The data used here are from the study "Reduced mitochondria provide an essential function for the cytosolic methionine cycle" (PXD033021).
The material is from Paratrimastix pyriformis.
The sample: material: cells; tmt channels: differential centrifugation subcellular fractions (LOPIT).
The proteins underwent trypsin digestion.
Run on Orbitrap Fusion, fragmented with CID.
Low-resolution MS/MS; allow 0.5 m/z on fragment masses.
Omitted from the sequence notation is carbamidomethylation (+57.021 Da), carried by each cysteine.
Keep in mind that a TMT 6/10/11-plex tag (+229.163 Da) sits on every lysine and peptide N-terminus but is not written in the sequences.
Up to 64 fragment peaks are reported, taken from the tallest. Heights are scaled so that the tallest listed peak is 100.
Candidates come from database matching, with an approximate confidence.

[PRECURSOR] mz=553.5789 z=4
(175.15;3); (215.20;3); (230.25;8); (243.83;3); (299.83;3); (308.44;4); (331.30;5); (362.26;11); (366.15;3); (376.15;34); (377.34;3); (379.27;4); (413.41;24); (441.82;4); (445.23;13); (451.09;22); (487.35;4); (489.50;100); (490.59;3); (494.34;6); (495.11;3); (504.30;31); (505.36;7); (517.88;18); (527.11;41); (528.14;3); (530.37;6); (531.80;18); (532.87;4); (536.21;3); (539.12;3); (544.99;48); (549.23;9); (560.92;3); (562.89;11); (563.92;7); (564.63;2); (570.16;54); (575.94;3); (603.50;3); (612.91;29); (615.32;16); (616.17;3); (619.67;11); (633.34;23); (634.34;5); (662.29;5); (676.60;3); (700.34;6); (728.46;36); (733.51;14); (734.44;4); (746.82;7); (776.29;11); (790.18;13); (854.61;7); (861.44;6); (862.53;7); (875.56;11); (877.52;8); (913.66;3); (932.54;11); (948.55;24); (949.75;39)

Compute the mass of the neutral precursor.
2210.286 Da, which is the difference m/z − 1.00728 multiplied by 4.

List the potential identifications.
GEDKVHLLDIEQK
ID confidence: near certain

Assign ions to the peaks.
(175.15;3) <?>; (215.20;3) <?>; (230.25;8) <?>; (243.83;3) <?>; (299.83;3) <?>; (308.44;4) <?>; (331.30;5) <?>; (362.26;11) <?>; (366.15;3) <?>; (376.15;34) <y1>; (377.34;3) <y1 M+1>; (379.27;4) <?>; (413.41;24) <b7^3+>; (441.82;4) <?>; (445.23;13) <?>; (451.09;22) <b8^3+>; (487.35;4) <?>; (489.50;100) <b9^3+>; (490.59;3) <?>; (494.34;6) <?>; (495.11;3) <?>; (504.30;31) <y2>; (505.36;7) <y2 M+1>; (517.88;18) <?>; (527.11;41) <b10^3+>; (528.14;3) <?>; (530.37;6) <?>; (531.80;18) <?>; (532.87;4) <?>; (536.21;3) <?>; (539.12;3) <?>; (544.99;48) <?>; (549.23;9) <prec-H2O^4+>; (560.92;3) <?>; (562.89;11) <b6^2+>; (563.92;7) <?>; (564.63;2) <?>; (570.16;54) <b11^3+>; (575.94;3) <?>; (603.50;3) <?>; (612.91;29) <y8^2+ or b12^3+>; (615.32;16) <y3-H2O>; (616.17;3) <y3-H2O M+1>; (619.67;11) <b7^2+>; (633.34;23) <y3>; (634.34;5) <y3 M+1>; (662.29;5) <y9^2+>; (676.60;3) <?>; (700.34;6) <?>; (728.46;36) <y4-H2O>; (733.51;14) <b9^2+>; (734.44;4) <?>; (746.82;7) <?>; (776.29;11) <?>; (790.18;13) <b10^2+>; (854.61;7) <b11^2+>; (861.44;6) <y5>; (862.53;7) <?>; (875.56;11) <?>; (877.52;8) <?>; (913.66;3) <?>; (932.54;11) <?>; (948.55;24) <?>; (949.75;39) <?>

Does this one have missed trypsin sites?
1 altogether: after K4.

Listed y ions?
y1, y2, y3, y5 and y9.